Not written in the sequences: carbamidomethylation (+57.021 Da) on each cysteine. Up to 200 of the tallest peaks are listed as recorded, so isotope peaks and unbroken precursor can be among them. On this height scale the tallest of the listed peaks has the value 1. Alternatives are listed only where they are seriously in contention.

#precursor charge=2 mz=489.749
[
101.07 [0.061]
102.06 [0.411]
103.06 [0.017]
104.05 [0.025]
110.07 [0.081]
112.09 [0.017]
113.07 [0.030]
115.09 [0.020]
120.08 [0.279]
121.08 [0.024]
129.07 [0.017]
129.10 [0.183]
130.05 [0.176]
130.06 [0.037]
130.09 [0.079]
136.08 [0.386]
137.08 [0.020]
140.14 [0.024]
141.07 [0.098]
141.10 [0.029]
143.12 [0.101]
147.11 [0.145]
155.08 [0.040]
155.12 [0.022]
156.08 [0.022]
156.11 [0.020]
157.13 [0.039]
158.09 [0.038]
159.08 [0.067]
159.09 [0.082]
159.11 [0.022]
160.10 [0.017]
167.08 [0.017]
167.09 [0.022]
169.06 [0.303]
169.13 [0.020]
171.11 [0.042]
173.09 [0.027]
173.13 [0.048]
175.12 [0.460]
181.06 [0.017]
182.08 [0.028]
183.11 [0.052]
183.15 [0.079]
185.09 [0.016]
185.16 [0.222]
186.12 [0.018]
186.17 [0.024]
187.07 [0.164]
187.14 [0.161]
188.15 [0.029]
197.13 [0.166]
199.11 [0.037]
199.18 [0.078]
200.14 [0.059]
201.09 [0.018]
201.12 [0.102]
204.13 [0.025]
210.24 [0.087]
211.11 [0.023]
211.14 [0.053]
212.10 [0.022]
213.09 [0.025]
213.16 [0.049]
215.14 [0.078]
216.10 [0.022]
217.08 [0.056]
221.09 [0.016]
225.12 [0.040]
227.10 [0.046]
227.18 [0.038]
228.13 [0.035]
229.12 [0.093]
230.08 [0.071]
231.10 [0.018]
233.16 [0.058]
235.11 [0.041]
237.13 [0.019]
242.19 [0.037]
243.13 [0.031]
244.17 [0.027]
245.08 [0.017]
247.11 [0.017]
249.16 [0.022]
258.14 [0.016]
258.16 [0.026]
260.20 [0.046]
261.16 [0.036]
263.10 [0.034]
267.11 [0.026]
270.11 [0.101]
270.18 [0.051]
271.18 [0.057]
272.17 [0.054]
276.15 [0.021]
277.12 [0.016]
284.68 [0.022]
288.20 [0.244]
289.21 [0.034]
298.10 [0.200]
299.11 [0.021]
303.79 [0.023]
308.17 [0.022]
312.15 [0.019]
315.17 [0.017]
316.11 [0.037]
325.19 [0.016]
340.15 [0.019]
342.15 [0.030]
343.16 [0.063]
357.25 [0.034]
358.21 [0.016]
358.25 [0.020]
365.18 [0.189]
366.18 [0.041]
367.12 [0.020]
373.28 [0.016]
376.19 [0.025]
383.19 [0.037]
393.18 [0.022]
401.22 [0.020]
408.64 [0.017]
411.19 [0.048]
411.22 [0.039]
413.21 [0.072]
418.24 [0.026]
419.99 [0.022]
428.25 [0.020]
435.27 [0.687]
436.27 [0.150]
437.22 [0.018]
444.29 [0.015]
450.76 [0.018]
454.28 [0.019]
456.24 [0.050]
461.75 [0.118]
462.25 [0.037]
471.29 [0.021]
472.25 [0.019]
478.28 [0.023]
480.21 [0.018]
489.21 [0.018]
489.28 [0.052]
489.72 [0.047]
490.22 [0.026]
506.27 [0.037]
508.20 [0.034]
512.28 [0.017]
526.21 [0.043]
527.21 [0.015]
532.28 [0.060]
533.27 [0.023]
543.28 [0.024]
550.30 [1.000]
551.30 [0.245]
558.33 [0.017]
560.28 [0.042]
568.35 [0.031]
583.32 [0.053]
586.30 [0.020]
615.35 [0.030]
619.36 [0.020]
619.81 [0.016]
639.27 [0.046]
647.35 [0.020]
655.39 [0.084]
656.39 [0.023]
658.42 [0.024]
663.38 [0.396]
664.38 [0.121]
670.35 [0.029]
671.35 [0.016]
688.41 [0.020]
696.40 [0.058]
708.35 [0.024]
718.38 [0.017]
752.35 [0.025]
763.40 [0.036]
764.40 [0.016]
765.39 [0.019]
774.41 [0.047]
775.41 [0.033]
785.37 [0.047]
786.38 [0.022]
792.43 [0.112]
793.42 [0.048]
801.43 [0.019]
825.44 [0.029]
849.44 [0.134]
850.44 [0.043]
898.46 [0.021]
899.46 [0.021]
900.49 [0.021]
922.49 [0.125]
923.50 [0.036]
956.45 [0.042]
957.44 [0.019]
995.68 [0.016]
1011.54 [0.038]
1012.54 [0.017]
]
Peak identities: y4 at 550.30, y3 at 435.27, y1 at 175.12, a1 at 102.06, y5 at 663.38, b2-H2O at 169.06, imm(F) at 120.08, y4 iso1 at 551.30, y2 at 288.20, b3-H2O at 298.10, b2 at 187.07, y3 iso1 at 436.27, y7 at 849.44, y5 iso1 at 664.38, y6 at 792.43, int(EL-CO) at 215.14, a2 at 159.08, y4-H2O at 532.28, int(FI-CO) at 233.16, y2-NH3 at 271.18, b4-H2O at 411.19, y6 iso1 at 793.42, y6-H2O at 774.41, b5-H2O at 526.21, y7 iso1 at 850.44, int(DF-CO) at 235.11, int(EL-H2O) at 225.12, y1-NH3 at 158.09, b3 at 316.11, int(FI) at 261.16, int(DF) at 263.10, y2 iso1 at 289.21, y6-H2O iso1 at 775.41, int(EL) at 243.13, y3-NH3 at 418.24, int(LDF) at 376.19, imm(F) iso1 at 121.08, y4-NH3 at 533.27, b3-H2O iso1 at 299.11, a1 iso1 at 103.06, imm(R-NH3) at 112.09, b5-H2O iso1 at 527.21
Matches:
1. EGELDFIR [0.99]
PTMs: none
Formula: C43H67N11O15
Theoretical neutral mass: 977.4818 Da
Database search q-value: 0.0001
Source protein: Major vault protein (LOC116291279, A0A6P8HEW9)
Observed mass: 977.483 Da
Apparently also in the isolation window: LDNILLDSEGHIK, 3+, precursor 489.60. Ions: y1 at 147.11, b2 at 229.12, y2 at 260.20, b3 at 343.16, y4 at 454.28, b4 at 456.24, y5 at 583.32, y6 at 670.35, y7 at 785.37, y8 at 898.46, y9 at 1011.54

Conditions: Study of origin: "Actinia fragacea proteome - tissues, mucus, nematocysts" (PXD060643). organism=Actinia fragacea. The proteins had been digested by trypsin. Mass spectrometer: Q Exactive HF.